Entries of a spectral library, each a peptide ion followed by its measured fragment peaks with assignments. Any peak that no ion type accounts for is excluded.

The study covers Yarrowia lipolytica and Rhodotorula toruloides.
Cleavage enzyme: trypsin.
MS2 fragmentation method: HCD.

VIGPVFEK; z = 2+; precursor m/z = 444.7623
127.085	1	internal-GP-CO
129.101	1	y1-H2O
147.111	3	y1
155.080	2	internal-GP
185.163	61	a2
213.158	12	b2
254.148	4	internal-GPV
258.143	2	y2-H2O
270.180	2	b3
276.154	3	y2
277.117	1	internal-FE
310.175	4	y5++
338.685	2	y6++
395.228	2	y7++
401.217	2	internal-GPVF
423.222	11	y3
522.291	2	y4
619.343	7	y5
658.354	3	y6-H2O
676.365	100	y6
789.448	17	y7
Reliability: almost certain, 99%